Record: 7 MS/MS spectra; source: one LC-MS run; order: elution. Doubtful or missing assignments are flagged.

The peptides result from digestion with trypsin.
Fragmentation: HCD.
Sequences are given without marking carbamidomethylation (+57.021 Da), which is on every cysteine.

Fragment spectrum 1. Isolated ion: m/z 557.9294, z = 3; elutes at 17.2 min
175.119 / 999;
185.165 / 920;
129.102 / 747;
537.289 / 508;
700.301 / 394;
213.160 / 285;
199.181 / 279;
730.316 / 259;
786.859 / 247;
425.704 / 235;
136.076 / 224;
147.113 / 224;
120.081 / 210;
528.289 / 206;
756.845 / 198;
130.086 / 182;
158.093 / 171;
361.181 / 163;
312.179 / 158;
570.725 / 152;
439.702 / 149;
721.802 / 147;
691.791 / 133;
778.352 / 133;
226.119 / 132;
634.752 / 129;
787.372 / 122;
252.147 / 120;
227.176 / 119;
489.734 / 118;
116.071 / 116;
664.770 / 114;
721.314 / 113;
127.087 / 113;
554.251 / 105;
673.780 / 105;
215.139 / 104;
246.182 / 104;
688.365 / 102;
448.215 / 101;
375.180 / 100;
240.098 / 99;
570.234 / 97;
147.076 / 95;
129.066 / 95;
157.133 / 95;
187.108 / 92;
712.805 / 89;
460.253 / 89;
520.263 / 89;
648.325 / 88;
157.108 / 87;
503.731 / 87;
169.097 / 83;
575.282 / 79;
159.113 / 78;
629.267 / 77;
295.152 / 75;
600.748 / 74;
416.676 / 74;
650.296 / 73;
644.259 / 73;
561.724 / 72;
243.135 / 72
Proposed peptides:
* VLLEQQEQEPQHR with a calcium ion in place of two protons (+37.947 Da) (unlocalised)	good
Observed mass: 1670.766 Da
Fragment annotation:
- 157.108: y1-18
- 158.093: y1-17
- 175.119: y1
- 185.165: a2
- 199.181: int(LL-28)
- 213.160: b2
- 215.139: int(LE-28)
- 226.119: int(PQ)
- 227.176: int(LL)
- 243.135: int(LE)
- 295.152: y2-17
- 312.179: y2
- 520.263: y4-17
- 537.289: y4
- 648.325: y5-18
- 664.770: y10-18^2+
- 673.780: y10^2+
- 721.314: y11-18^2+
- 721.802: y11-17^2+
- 730.316: y11^2+
- 778.352: y12-17^2+
- 786.859: y12^2+

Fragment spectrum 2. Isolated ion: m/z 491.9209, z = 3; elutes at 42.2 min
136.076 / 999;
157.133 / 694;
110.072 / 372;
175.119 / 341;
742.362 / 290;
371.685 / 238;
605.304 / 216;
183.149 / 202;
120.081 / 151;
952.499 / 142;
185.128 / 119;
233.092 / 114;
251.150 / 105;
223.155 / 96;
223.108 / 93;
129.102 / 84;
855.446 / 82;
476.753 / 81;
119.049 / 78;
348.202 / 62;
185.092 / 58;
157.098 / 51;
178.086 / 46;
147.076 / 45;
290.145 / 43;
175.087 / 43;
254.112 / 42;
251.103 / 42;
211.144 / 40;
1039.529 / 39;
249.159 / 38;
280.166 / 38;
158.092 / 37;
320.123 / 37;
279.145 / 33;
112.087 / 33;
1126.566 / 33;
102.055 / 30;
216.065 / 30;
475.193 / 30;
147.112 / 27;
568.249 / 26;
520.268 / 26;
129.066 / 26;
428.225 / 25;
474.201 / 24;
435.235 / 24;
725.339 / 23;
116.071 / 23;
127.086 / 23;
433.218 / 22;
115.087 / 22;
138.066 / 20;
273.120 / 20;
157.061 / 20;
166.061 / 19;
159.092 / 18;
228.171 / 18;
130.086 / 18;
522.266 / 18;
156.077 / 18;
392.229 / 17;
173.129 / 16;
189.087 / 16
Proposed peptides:
* ALYSSPIHIW(+15.99)DR	fair
Observed mass: 1472.741 Da
Fragment annotation:
- 110.072: imm H
- 112.087: imm R-17
- 136.076: imm Y
- 157.098: int(SP-28)
- 157.133: a2
- 158.092: y1-17
- 159.092: imm W
- 175.119: y1
- 183.149: int(PI-28)
- 185.092: int(SP)
- 185.128: b2
- 211.144: int(PI)
- 223.108: int(YS-28)
- 223.155: int(IH-28)
- 233.092: int(YS-18)
- 251.103: int(YS)
- 251.150: int(IH)
- 273.120: y2-17
- 290.145: y2
- 348.202: int(PIH)
- 371.685: y5^2+
- 428.225: y6^2+
- 435.235: int(SPIH)
- 475.193: y3-17
- 476.753: y7^2+
- 520.268: y8^2+
- 568.249: int(HIW(+15.99)D)
- 605.304: y4
- 725.339: y5-17
- 742.362: y5
- 855.446: y6
- 952.499: y7
- 1039.529: y8
- 1126.566: y9

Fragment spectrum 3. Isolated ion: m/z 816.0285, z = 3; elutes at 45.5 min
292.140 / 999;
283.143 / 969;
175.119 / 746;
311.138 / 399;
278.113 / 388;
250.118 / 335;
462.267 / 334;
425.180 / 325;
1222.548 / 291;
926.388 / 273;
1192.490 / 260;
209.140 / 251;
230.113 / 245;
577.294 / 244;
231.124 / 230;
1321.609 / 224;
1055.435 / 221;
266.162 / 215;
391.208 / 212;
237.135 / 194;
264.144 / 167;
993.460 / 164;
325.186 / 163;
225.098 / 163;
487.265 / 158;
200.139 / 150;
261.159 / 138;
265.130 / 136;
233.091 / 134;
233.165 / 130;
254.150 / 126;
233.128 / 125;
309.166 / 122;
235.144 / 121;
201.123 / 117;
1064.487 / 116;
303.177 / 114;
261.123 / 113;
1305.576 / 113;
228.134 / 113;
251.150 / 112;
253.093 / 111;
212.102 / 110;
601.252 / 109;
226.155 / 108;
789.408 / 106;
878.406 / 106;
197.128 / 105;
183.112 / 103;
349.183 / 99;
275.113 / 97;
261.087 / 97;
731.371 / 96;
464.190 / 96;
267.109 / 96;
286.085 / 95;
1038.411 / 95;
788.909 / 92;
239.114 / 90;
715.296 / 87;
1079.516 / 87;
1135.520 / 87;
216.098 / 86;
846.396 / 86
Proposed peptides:
* FYNYFLTQLHEM(+15.99)QNHCER	fair
Observed mass: 2445.064 Da
Fragment annotation:
- 175.119: y1
- 283.143: a2
- 311.138: b2
- 425.180: b3
- 464.190: y3
- 601.252: y4
- 715.296: y5
- 926.388: y7-64
- 1055.435: y8-64
- 1192.490: y9-64
- 1305.576: y10-64

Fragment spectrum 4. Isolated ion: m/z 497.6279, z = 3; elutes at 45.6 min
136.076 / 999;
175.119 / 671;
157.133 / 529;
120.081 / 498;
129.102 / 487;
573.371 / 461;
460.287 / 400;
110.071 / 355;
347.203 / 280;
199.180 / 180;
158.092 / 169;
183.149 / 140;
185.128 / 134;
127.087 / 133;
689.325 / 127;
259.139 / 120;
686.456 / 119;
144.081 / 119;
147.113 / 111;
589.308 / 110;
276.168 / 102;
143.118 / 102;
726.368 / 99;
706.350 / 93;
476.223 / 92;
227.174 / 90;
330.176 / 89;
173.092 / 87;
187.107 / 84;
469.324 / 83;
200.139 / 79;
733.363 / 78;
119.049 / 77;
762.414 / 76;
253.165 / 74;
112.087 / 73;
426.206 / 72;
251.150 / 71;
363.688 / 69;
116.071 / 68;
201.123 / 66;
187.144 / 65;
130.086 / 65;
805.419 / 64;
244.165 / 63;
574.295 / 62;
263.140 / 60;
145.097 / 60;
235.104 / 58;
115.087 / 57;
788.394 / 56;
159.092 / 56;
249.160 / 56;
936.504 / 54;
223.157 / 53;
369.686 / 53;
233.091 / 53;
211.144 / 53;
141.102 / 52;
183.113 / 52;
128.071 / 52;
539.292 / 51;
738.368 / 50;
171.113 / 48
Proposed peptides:
* KFSGK(+43.01)DVILIATR	good
Observed mass: 1489.862 Da
Fragment annotation:
- 112.087: imm R-17
- 120.081: imm F
- 158.092: y1-17
- 175.119: y1
- 276.168: b2
- 330.176: y3-17
- 347.203: y3
- 460.287: y4
- 573.371: y5
- 574.295: b5-17
- 686.456: y6
- 689.325: b6-17
- 706.350: b6
- 788.394: b7-17
- 805.419: b7

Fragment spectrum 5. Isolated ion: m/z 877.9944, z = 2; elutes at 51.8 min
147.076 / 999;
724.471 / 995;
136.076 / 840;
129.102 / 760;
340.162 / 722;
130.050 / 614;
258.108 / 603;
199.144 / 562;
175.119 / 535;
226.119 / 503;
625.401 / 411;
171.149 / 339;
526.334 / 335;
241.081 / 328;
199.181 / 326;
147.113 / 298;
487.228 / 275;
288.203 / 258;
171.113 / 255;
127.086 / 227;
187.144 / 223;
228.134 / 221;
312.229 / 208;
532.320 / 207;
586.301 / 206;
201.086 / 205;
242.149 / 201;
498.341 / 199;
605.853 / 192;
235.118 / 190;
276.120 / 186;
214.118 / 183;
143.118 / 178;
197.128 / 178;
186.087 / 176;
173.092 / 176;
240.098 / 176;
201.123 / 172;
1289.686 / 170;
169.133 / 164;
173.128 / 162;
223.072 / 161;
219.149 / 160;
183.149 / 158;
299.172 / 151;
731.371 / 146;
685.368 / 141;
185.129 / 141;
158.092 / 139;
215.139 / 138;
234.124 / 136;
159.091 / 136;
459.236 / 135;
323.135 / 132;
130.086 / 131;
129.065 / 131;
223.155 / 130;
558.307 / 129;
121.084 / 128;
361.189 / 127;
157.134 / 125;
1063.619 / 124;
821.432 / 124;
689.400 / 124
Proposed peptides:
* KGQLVVVPQNFVVAEQ	good
Observed mass: 1753.974 Da
Fragment annotation:
- 129.065: y1-18
- 130.050: y1-17
- 147.076: y1
- 258.108: y2-18
- 276.120: y2
- 299.172: int(GQL)
- 312.229: int(LVV)
- 340.162: int(PQN)
- 361.189: int(NFV)
- 487.228: int(PQNF)
- 498.341: a5
- 526.334: b5
- 532.320: b10^2+
- 586.301: int(PQNFV)
- 605.853: b11^2+
- 625.401: b6
- 685.368: int(PQNFVV)
- 724.471: b7
- 1063.619: b10

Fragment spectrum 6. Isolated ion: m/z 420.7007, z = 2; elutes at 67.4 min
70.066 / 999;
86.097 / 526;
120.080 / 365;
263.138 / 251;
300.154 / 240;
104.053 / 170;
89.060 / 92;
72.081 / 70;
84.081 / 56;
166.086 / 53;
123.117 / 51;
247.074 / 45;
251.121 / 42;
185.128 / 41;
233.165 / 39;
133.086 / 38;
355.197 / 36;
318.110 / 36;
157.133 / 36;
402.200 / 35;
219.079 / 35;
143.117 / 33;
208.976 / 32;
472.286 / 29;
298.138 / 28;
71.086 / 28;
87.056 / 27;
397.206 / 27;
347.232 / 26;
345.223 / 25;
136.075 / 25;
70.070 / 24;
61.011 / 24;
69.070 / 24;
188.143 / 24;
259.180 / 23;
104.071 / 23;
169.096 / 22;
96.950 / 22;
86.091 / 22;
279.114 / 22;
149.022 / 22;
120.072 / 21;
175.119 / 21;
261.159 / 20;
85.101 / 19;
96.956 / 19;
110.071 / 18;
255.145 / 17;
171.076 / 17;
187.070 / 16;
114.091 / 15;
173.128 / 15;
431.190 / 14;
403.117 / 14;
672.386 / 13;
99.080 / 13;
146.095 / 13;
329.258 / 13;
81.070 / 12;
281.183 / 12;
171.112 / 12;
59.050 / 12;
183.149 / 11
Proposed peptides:
* IADMFPF	good
Observed mass: 839.387 Da
Fragment annotation:
- 70.066: imm P
- 86.097: imm L/I
- 104.053: imm M
- 120.080: imm F
- 157.133: a2
- 166.086: y1
- 185.128: b2
- 187.070: int(AD)
- 219.079: int(DM-28)
- 247.074: int(DM)
- 251.121: int(MF-28)
- 263.138: y2
- 279.114: int(MF)
- 300.154: b3
- 318.110: int(ADM)
- 431.190: b4

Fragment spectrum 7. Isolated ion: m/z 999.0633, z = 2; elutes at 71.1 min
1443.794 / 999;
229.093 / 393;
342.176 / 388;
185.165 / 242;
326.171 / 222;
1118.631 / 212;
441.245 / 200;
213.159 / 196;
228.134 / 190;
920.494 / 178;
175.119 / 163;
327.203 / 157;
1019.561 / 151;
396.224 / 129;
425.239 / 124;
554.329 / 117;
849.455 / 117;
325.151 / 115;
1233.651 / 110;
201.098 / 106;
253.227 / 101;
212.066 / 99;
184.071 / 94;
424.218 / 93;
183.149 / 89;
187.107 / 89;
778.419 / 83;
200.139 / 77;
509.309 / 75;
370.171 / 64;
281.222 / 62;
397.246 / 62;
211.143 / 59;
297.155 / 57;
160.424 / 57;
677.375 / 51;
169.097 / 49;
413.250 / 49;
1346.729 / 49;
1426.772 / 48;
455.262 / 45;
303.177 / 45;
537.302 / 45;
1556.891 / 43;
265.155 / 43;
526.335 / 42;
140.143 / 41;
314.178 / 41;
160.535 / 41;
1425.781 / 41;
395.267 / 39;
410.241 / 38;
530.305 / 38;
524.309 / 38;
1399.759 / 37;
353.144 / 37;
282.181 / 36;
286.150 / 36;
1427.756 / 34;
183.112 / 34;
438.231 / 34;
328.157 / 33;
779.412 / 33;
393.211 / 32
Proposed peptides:
* VINNLPLDVVAATFNLQR	firm
Observed mass: 1996.112 Da
Fragment annotation:
- 175.119: y1
- 183.149: int(LP-28)
- 185.165: a2
- 200.139: int(IN-28)
- 201.098: int(NN-28)
- 211.143: int(LP)
- 213.159: b2
- 228.134: int(IN)
- 229.093: int(NN)
- 286.150: y2-17
- 303.177: y2
- 326.171: int(PLD)
- 327.203: b3
- 342.176: int(INN)
- 413.250: a4
- 424.218: b4-17
- 425.239: int(PLDV)
- 441.245: b4
- 455.262: int(INNL)
- 524.309: int(PLDVV)
- 526.335: a5
- 530.305: y4
- 537.302: b5-17
- 554.329: b5
- 677.375: y5
- 778.419: y6
- 849.455: y7
- 920.494: y8
- 1019.561: y9
- 1118.631: y10
- 1233.651: y11
- 1346.729: y12
- 1425.781: y13-18
- 1426.772: y13-17
- 1443.794: y13
- 1556.891: y14